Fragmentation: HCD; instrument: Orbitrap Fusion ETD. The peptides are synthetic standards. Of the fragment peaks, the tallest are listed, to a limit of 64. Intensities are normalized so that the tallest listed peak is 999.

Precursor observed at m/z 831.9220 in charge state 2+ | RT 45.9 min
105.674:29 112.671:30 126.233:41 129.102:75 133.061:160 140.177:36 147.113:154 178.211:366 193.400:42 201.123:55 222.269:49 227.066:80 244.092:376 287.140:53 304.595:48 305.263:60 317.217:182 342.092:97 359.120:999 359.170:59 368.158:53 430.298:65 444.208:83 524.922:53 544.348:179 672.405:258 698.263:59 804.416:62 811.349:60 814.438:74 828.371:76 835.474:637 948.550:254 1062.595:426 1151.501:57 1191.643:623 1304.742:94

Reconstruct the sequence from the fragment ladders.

The precursor ion (m/z 831.9220, charge 2+) has a neutral mass of 1661.829 Da.

Series: y; read from: C-terminus; start: water plus a proton (19.018):
y1 147.113: +128.095 = K
y3 317.217: +170.104 = possibly A + V, or G + L/I
y4 430.298: +113.081 = L/I
y5 544.348: +114.050 = N
y6 672.405: +128.057 = Q
y7 835.474: +163.069 = Y
y8 948.550: +113.076 = L/I
y9 1062.595: +114.045 = N
y10 1191.643: +129.048 = E
y11 1304.742: +113.099 = L/I
Intact peptide (MH+) less the final y ion: 358.09 = a stretch that the mass alone does not identify

In the b series, reading runs from the N-terminus and begins at a proton (1.007):
b2 244.092: +243.085 = possibly D + Q, or E + N, or G + W
b3 359.120: +115.028 = D
b 828.371: +469.251 = a stretch that the mass alone does not identify

From these steps alone: [243.085]DLENLYQNL[170.104]K. L is written for L/I.

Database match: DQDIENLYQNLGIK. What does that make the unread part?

The gap of 243.085 is DQ, calculated 243.086.
The gap of 170.104 is GI, calculated 170.106.
The peptide's calculated mass is 1661.826 Da.

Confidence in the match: 99%
Annotation:
ion	m/z
y1	147.11
y3	317.22
y4	430.30
y5	544.35
y6	672.41
y7	835.47
y8	948.55
y9	1062.60
y10	1191.64
y11	1304.74
b2	244.09
b3	359.12
b7	828.37
y1-H2O	129.10
b2-NH3	227.07
b3-NH3	342.09
b6-NH3	698.26
b7-NH3	811.35